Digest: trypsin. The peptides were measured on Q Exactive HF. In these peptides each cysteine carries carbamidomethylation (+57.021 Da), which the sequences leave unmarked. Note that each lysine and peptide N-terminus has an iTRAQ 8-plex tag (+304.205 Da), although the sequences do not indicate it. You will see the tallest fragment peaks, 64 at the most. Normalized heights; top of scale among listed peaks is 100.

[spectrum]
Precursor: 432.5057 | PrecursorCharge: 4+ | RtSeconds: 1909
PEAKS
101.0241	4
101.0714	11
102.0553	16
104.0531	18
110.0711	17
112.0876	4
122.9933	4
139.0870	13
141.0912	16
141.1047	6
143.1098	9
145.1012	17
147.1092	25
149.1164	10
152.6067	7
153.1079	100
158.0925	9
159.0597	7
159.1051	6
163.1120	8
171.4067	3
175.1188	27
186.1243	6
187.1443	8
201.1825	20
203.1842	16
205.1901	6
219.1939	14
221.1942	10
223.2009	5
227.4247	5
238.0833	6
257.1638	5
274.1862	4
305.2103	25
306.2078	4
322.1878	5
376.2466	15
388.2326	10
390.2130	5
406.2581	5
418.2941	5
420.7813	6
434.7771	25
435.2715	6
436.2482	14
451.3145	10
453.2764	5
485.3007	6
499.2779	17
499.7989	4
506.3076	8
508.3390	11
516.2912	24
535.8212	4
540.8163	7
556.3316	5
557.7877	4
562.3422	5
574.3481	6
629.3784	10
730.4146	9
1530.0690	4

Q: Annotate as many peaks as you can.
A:
175.12 → y(1)
434.78 → b(2)(2+)
305.21 → tag ion
516.29 → y(4)
104.05 → M immonium
102.06 → E immonium
436.25 → b(1)
101.07 → Q immonium
629.38 → y(5)
388.23 → y(3)
158.09 → y(1)-NH3
730.41 → y(6)
540.82 → b(4)-H2O(2+)
257.16 → y(2)-NH3
112.09 → R-NH3 immonium
274.19 → y(2)

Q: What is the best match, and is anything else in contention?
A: MKETLQNVR (very high, 99%)

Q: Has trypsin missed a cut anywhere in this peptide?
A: The enzyme failed to cut after K2, giving a count of 1.

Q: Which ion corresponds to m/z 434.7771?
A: The ion b(2)(2+) gives the peak at m/z 434.7771; it corresponds to the first 2 residues (MK), charge 2+.